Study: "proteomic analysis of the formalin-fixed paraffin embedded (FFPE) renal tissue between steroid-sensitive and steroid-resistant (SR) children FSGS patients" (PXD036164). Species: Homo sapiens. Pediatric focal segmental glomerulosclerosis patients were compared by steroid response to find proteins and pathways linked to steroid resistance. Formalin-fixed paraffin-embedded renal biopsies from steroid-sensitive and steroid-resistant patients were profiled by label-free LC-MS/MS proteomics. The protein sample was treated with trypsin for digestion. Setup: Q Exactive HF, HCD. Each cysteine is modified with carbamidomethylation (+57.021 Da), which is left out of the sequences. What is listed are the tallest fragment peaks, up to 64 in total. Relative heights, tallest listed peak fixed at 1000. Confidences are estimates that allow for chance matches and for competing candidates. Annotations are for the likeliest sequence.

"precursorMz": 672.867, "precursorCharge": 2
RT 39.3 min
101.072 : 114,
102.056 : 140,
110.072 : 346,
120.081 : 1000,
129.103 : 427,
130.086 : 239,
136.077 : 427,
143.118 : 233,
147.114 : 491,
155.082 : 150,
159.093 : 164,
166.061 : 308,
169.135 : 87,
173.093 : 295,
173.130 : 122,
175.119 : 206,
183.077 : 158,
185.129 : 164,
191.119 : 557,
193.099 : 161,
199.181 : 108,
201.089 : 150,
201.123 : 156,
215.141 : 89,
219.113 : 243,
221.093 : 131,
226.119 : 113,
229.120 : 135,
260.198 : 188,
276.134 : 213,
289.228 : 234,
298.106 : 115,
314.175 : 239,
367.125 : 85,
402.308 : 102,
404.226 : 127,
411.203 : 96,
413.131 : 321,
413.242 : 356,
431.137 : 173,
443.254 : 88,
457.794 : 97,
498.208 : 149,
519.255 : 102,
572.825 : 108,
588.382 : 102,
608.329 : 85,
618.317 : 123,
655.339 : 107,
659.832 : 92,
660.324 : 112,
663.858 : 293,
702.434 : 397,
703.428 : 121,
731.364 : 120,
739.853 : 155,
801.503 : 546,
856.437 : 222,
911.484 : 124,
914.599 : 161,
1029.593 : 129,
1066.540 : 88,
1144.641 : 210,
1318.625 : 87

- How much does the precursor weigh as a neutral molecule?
  Using (m/z − 1.00728) × 2, the mass is 1343.719 Da.

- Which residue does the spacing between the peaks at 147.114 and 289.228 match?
  gap=142.114; residue=lysine (K) with methylation; residue mass=142.111

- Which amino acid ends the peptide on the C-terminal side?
  Lysine, K.

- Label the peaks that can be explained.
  {"147.114": "y1 +K", "289.228": "y2 +K(me)", "402.308": "y3 +L", "588.382": "y4 +W", "702.434": "y5 +N", "801.503": "y6 +V", "914.599": "y7 +I", "457.794": "y7++", "1029.593": "y8 +D", "1144.641": "y9 +D", "572.825": "y9++", "608.329": "y10++ +A", "201.089": "b2 +EA", "431.137": "b4 +DD", "129.103": "y1-H2O", "130.086": "y1-NH3", "183.077": "b2-H2O", "298.106": "b3-H2O", "413.131": "b4-H2O", "102.056": "a1", "173.093": "a2", "663.858": "precursor-H2O++", "159.093": "imm W"}

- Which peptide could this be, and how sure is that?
    EADDIVNWLK(me)K (prob. 0.90)

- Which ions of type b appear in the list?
  b2 and b4.